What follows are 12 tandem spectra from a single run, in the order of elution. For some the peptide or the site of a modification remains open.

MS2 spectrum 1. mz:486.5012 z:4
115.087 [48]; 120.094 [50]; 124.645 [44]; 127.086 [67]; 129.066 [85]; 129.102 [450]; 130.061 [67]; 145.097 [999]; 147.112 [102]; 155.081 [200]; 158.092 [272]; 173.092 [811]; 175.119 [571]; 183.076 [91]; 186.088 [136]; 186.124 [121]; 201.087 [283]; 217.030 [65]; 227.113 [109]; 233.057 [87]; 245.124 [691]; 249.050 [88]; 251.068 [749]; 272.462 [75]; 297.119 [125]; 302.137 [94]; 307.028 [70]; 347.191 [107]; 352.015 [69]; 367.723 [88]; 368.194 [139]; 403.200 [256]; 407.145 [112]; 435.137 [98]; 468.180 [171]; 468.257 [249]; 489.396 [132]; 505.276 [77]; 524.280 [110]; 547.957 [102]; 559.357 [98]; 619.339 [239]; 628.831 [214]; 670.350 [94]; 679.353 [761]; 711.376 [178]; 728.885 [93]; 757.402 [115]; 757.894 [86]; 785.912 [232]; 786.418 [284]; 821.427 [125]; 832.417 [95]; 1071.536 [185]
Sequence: TAEAGGVTGKGQD(-h2o)GIGSKAEK
Est. probability: 0.80
Could also be: none in contention
Matched peaks: {"y1": 147.112, "y3": 347.191, "y6": 619.339, "y11": 1071.536, "y13^2": 628.831, "y14^2": 679.353, "y15^2": 728.885, "y16^2": 757.402, "y16^3": 505.276, "y17^2": 785.912, "y17^3": 524.280, "y18^2": 821.427, "y18^3": 547.957, "b2": 173.092, "b3": 302.137, "y1-H2O": 129.102, "y14-H2O^2": 670.350, "b2-H2O": 155.081, "a2": 145.097, "int AG": 129.066, "int GQ-CO": 158.092, "int AE-H2O": 183.076, "int GQ": 186.088, "int GK": 186.124, "int AE": 201.087, "y17^2 isotope": 786.418}

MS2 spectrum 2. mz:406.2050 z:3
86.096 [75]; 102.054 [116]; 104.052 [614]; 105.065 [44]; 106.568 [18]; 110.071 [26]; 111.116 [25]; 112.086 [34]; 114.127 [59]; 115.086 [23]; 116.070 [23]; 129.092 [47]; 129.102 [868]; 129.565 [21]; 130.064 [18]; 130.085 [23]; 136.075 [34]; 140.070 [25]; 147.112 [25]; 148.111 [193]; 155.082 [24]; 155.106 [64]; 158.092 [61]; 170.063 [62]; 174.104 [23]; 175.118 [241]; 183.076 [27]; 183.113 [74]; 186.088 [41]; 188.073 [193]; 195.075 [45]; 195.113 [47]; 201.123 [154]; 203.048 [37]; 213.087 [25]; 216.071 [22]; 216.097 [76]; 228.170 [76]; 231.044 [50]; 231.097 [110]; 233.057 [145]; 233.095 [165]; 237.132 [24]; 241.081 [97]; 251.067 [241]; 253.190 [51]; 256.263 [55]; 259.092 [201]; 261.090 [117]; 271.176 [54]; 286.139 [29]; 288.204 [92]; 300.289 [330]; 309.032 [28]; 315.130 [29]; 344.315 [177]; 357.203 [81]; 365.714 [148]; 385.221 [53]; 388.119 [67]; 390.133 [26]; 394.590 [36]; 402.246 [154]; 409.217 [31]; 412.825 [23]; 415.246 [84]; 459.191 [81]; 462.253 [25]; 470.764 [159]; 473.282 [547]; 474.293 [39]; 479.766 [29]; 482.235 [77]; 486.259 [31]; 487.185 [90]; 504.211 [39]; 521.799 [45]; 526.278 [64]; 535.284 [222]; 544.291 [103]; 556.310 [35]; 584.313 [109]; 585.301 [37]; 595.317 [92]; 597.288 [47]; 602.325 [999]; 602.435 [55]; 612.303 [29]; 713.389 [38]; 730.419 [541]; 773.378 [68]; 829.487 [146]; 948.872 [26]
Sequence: M(ox)EE(-h2o)VKEANIR
Est. probability: 0.75
Could also be: M(ox)E(-h2o)EVKEANIR - 0.15
Organism: Homo sapiens
Matched peaks under the best match: {"y1": 175.118, "y2": 288.204, "y3": 402.246, "y4": 473.282, "y5": 602.325, "y6": 730.419, "y6^2": 365.714, "y7": 829.487, "y7^2": 415.246, "y8^2": 470.764, "y9^2": 535.284, "b3": 388.119, "b4": 487.185, "y1-NH3": 158.092, "y2-NH3": 271.176, "y3-NH3": 385.221, "y5-H2O": 584.313, "y5-NH3": 585.301, "y6-NH3": 713.389, "y6-NH3^2": 357.203, "y8-NH3^2": 462.253, "y9-H2O^2": 526.278, "b2-CH4SO": 213.087, "a4": 459.191, "int AN": 186.088, "int VK": 228.170, "int EE(-h2o)": 241.081, "int EAN": 315.130, "imm(L/I)": 86.096, "imm(E)": 102.054, "imm(M)": 104.052, "imm(R-NH3)": 112.086}

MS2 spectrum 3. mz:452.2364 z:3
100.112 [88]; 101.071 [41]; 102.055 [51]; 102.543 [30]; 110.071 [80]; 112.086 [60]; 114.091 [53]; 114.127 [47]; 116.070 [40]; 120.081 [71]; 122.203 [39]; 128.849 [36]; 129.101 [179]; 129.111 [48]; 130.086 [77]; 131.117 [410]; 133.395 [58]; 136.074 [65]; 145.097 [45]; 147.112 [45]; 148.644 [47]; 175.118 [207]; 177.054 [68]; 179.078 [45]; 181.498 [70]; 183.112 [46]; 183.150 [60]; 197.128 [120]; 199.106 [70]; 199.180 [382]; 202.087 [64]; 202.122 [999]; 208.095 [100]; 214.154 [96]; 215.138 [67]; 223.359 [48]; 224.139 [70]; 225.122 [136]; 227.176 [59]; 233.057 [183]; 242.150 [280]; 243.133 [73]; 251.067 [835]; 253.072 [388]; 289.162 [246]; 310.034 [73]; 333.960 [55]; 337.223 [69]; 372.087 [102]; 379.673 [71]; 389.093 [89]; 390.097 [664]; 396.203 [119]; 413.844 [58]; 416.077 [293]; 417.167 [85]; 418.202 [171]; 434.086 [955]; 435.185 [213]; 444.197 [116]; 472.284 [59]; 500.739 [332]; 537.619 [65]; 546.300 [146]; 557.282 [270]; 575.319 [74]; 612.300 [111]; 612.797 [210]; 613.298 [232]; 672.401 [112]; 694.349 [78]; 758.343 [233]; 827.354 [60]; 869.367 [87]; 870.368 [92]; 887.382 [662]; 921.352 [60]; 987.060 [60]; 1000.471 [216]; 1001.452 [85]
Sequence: LQLLED(-h2o)DKENR
Est. probability: 0.45
Could also be: LQLLEDD(-h2o)KENR - 0.45
Organism: Homo sapiens
Matched peaks under the best match: {"y1": 175.118, "y2": 289.162, "y3": 418.202, "y4": 546.300, "y6": 758.343, "y6^2": 379.673, "y7": 887.382, "y7^2": 444.197, "y8": 1000.471, "y8^2": 500.739, "y9^2": 557.282, "b2": 242.150, "y7-H2O": 869.367, "y7-NH3": 870.368, "y7-H2O^2": 435.185, "y10-H2O^2": 612.300, "y10-NH3^2": 612.797, "b2-H2O": 224.139, "b2-NH3": 225.122, "b3-H2O": 337.223, "a2": 214.154, "imm(Q)": 101.071, "imm(E)": 102.055, "imm(R-NH3)": 112.086, "y10-NH3^2 isotope": 613.298}

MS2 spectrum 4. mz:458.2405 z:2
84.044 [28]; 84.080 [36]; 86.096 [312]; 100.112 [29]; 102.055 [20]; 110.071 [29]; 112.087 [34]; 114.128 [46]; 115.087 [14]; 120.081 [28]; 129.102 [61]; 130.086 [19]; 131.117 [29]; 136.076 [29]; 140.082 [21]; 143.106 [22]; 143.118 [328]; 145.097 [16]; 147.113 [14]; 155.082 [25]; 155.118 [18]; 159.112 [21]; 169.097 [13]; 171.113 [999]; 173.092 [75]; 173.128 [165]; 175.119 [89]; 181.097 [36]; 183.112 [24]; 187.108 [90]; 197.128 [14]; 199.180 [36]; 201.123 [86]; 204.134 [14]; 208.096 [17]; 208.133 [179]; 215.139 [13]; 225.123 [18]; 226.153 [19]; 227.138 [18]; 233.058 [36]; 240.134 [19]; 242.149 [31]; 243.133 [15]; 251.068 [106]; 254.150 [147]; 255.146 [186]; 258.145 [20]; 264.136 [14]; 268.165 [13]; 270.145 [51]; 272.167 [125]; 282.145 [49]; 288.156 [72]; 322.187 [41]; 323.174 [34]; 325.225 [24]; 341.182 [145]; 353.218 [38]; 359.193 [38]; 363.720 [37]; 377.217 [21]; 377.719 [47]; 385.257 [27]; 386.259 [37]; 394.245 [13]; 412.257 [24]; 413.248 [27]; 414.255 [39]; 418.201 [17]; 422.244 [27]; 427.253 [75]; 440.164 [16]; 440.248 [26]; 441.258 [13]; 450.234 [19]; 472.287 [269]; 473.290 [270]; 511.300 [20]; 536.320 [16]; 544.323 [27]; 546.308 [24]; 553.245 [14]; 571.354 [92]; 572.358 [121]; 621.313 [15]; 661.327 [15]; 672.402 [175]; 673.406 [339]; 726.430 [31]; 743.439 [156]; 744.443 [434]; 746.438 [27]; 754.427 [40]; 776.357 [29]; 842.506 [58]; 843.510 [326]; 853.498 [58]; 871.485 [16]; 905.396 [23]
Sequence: TAPASGSAPR at M+1
Est. probability: 0.35
Could also be: none in contention
Matched peaks: {"y1": 175.119, "y7^2": 323.174, "b2": 173.092, "b3": 270.145, "b4": 341.182, "y2-NH3": 255.146, "b2-H2O": 155.082, "a2": 145.097, "a3": 242.149, "imm(R-NH3)": 112.087}

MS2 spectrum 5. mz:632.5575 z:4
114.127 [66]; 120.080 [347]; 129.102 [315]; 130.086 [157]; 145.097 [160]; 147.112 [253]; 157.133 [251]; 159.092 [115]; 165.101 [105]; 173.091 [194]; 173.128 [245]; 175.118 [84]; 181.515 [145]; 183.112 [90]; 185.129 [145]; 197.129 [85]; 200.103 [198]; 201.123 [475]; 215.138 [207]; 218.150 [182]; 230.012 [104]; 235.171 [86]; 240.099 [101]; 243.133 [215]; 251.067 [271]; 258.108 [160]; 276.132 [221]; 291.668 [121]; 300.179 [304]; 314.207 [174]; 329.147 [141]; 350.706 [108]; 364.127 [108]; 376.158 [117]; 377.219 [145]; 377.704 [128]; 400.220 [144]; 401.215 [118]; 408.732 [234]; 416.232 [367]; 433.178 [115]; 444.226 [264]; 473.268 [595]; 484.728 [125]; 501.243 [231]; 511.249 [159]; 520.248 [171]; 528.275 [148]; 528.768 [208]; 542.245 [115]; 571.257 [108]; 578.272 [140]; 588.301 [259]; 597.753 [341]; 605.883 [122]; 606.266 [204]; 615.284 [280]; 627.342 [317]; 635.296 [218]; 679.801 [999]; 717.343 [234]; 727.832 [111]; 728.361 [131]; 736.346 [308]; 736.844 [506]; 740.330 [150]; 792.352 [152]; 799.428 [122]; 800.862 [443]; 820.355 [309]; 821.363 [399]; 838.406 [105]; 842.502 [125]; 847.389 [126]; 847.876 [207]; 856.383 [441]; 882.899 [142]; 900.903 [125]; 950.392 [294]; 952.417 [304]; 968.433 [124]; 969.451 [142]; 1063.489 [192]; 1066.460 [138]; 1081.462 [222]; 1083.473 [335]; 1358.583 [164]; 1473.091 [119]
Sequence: (fo)-KKDQVTAQEIFQDNHEDGPTAK
Est. probability: 0.60
Could also be: K(fo)KDQVTAQEIFQDNHEDGPTAK - 0.15; KK(fo)DQVTAQEIFQDNHEDGPTAK - 0.10
Organism: Homo sapiens
Matched peaks under the best match: {"y1": 147.112, "y2": 218.150, "y5": 473.268, "y6": 588.301, "y7": 717.343, "y9": 968.433, "y9^2": 484.728, "y10": 1083.473, "y10^2": 542.245, "y11^2": 606.266, "y12": 1358.583, "y12^2": 679.801, "y13^2": 736.346, "y14^2": 800.862, "b3": 400.220, "b4": 528.275, "b5": 627.342, "b7": 799.428, "b9^2": 528.768, "y1-NH3": 130.086, "y2-NH3": 201.123, "y10-NH3": 1066.460, "y11-NH3^2": 597.753, "y13-NH3^2": 727.832, "y14-NH3^2": 792.352, "y15-NH3^2": 856.383, "b4-NH3": 511.249, "b9-NH3^2": 520.248, "a1": 129.102, "int TA-CO": 145.097, "int TA": 173.091, "int AQ": 200.103, "int EI-CO": 215.138, "int QE-H2O": 240.099, "int EI": 243.133, "int QE": 258.108, "int FQ": 276.132, "int AQE": 329.147, "imm(F)": 120.080, "y13^2 isotope": 736.844}

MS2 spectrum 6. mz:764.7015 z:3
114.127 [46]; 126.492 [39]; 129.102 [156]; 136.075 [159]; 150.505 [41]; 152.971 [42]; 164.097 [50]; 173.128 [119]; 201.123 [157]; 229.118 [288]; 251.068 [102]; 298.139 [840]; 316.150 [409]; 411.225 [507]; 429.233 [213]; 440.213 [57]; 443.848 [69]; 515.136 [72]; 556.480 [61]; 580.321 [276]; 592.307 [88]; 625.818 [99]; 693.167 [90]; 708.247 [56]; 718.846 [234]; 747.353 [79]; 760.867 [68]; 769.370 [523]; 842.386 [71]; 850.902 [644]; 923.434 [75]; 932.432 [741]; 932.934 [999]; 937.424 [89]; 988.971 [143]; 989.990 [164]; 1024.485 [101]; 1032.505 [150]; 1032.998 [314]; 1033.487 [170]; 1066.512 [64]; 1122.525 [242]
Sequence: (fo)-SISLYYTGEKGQNQDYRGGK
Est. probability: 0.35
Could also be: none in contention
Matched peaks: {"y5": 580.321, "y10": 1122.525, "y11^2": 625.818, "y13^2": 718.846, "y14^2": 769.370, "y15^2": 850.902, "y16^2": 932.432, "y17^2": 988.971, "b2": 229.118, "b3": 316.150, "b4": 429.233, "y1-H2O": 129.102, "y15-NH3^2": 842.386, "y16-H2O^2": 923.434, "b3-H2O": 298.139, "b4-H2O": 411.225, "a2": 201.123, "imm(Y)": 136.075, "y16^2 isotope": 932.934}

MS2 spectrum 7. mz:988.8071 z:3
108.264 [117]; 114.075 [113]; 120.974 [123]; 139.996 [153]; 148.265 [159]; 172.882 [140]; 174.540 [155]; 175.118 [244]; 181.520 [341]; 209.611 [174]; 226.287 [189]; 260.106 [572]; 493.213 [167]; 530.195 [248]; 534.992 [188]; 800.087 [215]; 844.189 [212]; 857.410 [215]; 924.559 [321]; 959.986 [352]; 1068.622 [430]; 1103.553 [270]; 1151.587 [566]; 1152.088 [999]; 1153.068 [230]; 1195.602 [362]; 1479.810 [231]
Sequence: MQNNSSPSISPN(deam)TSFTSDGSPSPLGGIKR
Est. probability: 0.75
Could also be: none in contention
Matched peaks: {"y1": 175.118, "y9": 924.559, "y11": 1068.622, "y19^2": 959.986, "y22^2": 1103.553, "y23^2": 1152.088, "y24^2": 1195.602, "b2": 260.106}

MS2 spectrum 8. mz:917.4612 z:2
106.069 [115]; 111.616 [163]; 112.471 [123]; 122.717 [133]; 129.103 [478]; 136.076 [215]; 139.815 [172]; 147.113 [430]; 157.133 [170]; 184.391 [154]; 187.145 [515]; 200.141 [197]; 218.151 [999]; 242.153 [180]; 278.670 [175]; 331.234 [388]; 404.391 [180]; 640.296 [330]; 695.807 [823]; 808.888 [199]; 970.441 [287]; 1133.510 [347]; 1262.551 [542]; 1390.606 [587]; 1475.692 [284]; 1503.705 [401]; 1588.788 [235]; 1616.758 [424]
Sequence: TLND(-h2o)MRQEYEQLIAK
Est. probability: 0.65
Could also be: T(-h2o)LNDMRQEYEQLIAK - 0.10; TLNDMRQE(-h2o)YEQLIAK - 0.10
Organism: Homo sapiens
Matched peaks under the best match: {"y1": 147.113, "y2": 218.151, "y3": 331.234, "b8": 970.441, "b9": 1133.510, "b10": 1262.551, "b11": 1390.606, "b11^2": 695.807, "b12": 1503.705, "b13": 1616.758, "b13^2": 808.888, "y1-H2O": 129.103, "y2-H2O": 200.141, "a2": 187.145, "a12": 1475.692, "a13": 1588.788, "imm(Y)": 136.076}

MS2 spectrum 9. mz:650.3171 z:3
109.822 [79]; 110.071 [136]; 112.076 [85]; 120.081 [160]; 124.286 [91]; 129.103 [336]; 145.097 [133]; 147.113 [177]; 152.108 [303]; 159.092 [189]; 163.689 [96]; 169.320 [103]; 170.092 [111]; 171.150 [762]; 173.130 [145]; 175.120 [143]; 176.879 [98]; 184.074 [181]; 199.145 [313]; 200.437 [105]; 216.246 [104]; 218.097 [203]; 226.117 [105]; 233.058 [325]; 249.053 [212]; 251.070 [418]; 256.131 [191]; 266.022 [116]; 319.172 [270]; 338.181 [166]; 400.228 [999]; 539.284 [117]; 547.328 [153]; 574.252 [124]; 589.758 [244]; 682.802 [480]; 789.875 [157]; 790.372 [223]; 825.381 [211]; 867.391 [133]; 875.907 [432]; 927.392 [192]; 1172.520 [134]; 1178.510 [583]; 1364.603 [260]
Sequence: VVTATLWGED(-h2o)ADKFDGSR
Est. probability: 0.10
Could also be: VVTATLWGEDAD(-h2o)KFDGSR - 0.10; VVTATLWGEDADKFD(-h2o)GSR - 0.10
Matched peaks under the best match: {"y1": 175.120, "y3": 319.172, "y11": 1178.510, "y11^2": 589.758, "y12": 1364.603, "y12^2": 682.802, "y14^2": 789.875, "y15^2": 825.381, "y16^2": 875.907, "b2": 199.145, "y16-NH3^2": 867.391, "a2": 171.150, "imm(F)": 120.081, "imm(W)": 159.092, "y14^2 isotope": 790.372}

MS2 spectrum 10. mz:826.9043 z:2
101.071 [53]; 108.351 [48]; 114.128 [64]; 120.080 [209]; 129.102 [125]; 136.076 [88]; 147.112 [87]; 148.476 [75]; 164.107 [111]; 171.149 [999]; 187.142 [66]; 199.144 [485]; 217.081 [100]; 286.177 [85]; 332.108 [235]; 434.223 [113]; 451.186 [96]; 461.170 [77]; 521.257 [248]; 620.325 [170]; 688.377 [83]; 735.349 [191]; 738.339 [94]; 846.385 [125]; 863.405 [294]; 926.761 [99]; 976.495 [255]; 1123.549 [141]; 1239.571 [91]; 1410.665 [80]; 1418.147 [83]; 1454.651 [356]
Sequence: VVSEDFLQDVSAS(fo)TK
Est. probability: 0.50
Could also be: VVSEDFLQDVSAST(fo)K - 0.35
Organism: Homo sapiens
Matched peaks under the best match: {"y1": 147.112, "y4": 434.223, "y5": 521.257, "y6": 620.325, "y7": 735.349, "y8": 863.405, "y9": 976.495, "y10": 1123.549, "y13": 1454.651, "b2": 199.144, "b3": 286.177, "y1-H2O": 129.102, "y8-NH3": 846.385, "a2": 171.149, "int SE": 217.081, "int SED": 332.108, "imm(Q)": 101.071, "imm(F)": 120.080}

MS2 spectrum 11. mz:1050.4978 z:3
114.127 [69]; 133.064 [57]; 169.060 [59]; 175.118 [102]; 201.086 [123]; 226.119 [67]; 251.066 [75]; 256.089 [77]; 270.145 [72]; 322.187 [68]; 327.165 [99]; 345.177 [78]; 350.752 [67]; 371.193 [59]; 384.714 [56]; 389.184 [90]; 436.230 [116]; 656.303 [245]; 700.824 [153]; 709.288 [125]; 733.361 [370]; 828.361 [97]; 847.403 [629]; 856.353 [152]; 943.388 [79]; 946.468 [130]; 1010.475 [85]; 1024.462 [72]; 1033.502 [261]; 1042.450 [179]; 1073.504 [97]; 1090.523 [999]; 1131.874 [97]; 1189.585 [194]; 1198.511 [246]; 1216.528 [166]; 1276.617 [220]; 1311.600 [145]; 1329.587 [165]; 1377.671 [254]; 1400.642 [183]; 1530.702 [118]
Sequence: (fo)-TEQGGAHFSVSSLAEGSVTSVGSVNPAENFR
Est. probability: 0.50
Could also be: T(fo)EQGGAHFSVSSLAEGSVTSVGSVNPAENFR - 0.15
Matched peaks under the best match: {"y1": 175.118, "y2": 322.187, "y3": 436.230, "y6": 733.361, "y7": 847.403, "y8": 946.468, "y9": 1033.502, "y10": 1090.523, "y11": 1189.585, "y12": 1276.617, "y13": 1377.671, "b7": 709.288, "b8": 856.353, "b9": 943.388, "b10": 1042.450, "b12": 1216.528, "b13": 1329.587, "b14": 1400.642, "b14^2": 700.824, "y10-NH3": 1073.504, "b12-H2O": 1198.511, "b13-H2O": 1311.600, "b13-H2O^2": 656.303, "b17-H2O^2": 828.361, "int AE": 201.086, "int GSVT": 345.177, "int LAEG": 371.193}

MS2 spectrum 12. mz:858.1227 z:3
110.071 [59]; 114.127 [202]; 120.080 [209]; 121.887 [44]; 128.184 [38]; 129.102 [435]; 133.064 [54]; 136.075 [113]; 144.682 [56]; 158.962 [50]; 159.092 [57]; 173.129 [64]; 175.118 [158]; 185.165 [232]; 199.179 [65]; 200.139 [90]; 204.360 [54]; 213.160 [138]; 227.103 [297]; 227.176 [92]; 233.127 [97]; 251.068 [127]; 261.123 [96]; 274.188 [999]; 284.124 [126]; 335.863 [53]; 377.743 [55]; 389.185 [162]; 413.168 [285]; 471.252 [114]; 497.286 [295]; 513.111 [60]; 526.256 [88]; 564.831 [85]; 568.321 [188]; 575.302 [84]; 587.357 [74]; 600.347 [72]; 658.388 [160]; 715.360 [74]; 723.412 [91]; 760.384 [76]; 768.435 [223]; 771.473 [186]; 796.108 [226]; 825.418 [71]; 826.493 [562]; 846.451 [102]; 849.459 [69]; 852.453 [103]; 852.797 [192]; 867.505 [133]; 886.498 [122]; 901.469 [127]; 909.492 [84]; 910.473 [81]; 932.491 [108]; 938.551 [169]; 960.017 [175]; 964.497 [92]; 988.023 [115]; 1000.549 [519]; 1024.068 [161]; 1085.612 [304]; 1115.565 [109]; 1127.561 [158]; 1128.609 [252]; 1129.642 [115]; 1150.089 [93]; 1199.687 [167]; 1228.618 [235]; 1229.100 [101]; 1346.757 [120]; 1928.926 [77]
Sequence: (fo)-SAPELKTGISDVFAKNDLAVVDVR
Est. probability: 0.85
Could also be: none in contention
Formula: C113H186N30O38; Calculated mass: 2571.3544 Da; Precursor mass error: -3.2 ppm; Backbone bonds with an ion: 17 of 23; Organism: Homo sapiens
Matched peaks: {"y1": 175.118, "y2": 274.188, "y5": 587.357, "y6": 658.388, "y7": 771.473, "y8": 886.498, "y9": 1000.549, "y10^2": 564.831, "y11": 1199.687, "y11^2": 600.347, "y12": 1346.757, "y13^2": 723.412, "y17^2": 909.492, "y18^2": 960.017, "y19^2": 1024.068, "y22^3": 796.108, "b3": 284.124, "b4": 413.168, "b5": 526.256, "b11": 1127.561, "b17^2": 901.469, "b22^2": 1150.089, "y4-NH3": 471.252, "p-NH3^3": 852.453, "imm(F)": 120.080}

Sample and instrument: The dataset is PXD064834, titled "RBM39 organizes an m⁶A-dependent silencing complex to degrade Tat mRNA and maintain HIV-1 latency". The sample is from Homo sapiens. RNA pull-down with biotinylated probes on streptavidin agarose from J-Lat 10.6 lysates; SDS-PAGE with silver staining; gel bands excised and digested in-gel; LC-MS/MS on an Orbitrap Fusion Lumos. Sample details: strain: J-Lat 10.6 (latently HIV-1-infected Jurkat); material: cell lysate; extract: RNA pull-down eluate. The proteins had been digested by trypsin. Instrument used: Orbitrap Fusion Lumos. Fragmentation used: HCD.